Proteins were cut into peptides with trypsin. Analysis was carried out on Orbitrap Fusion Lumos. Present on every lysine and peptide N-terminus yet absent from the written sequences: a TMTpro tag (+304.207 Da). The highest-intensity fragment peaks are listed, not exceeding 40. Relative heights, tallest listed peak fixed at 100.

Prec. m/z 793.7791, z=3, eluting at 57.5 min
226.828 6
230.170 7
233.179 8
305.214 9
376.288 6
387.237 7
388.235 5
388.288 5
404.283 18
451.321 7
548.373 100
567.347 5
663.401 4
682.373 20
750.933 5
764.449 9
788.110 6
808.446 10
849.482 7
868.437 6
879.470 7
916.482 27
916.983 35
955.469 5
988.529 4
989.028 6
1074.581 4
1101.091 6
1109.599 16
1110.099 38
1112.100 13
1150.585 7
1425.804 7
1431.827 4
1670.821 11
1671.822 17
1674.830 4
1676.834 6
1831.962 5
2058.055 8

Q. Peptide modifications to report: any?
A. None.

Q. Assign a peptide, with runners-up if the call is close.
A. VYDGESLKDTDPK
ID confidence: firm, 99%

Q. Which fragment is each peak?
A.
451.321,y1+
548.373,y2+
663.401,y3+
764.449,y4+
879.470,y5+
849.482,y10++
988.529,y12++
404.283,b1+
567.347,b2+
682.373,b3+
868.437,b5+
955.469,b6+
750.933,b8++
808.446,b9++
1831.962,b11+
916.482,b11++
376.288,a1+
788.110,parent-NH3+++
305.214,intact tag
916.983,b11++ isotope
989.028,y12++ isotope

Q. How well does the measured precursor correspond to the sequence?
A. Error +0.2 ppm vs. calculated m/z 793.7790.